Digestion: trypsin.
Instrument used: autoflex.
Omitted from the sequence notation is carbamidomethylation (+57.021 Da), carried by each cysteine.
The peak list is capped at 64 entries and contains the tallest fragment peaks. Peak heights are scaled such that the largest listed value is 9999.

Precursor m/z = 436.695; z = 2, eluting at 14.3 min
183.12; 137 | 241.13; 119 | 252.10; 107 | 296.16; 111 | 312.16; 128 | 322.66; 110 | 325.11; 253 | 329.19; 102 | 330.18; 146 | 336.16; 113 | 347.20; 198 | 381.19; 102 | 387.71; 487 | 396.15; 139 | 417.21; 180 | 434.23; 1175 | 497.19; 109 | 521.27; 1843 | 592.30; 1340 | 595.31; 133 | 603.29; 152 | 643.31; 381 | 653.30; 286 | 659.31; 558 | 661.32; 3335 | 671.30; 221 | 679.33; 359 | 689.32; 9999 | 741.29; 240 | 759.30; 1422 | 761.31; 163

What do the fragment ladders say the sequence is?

Neutral precursor mass: 871.375 Da, from m/z 436.695 at charge 2+.

y series, read from the C-terminus, beginning at water plus a proton (19.018):
y ion 347.20: +328.18 = an unresolved gap
y ion 434.23: +87.03 = S
y ion 521.27: +87.04 = S
y ion 592.30: +71.03 = A
y ion 759.30: +167.00 = S(+79.97)
Taking the last y ion from MH+ leaves 113.08 = L/I

Together the steps give LS[Phospho]ASS{328.18}, with each open stretch written as its mass. L = Leu or Ile.

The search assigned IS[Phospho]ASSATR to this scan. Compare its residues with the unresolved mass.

ATR weighs 328.186, for the gap of 328.18.
Peptide mass: 871.380 Da (calculated).

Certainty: 0.99
Matched peaks:
m/z 329.19: y3-H2O
m/z 330.18: y3-NH3
m/z 347.20: y3
m/z 387.71: parent-H3PO4++
m/z 417.21: y4-NH3
m/z 434.23: y4
m/z 521.27: y5
m/z 592.30: y6
m/z 661.32: y7-H3PO4
m/z 741.29: y7-H2O
m/z 759.30: y7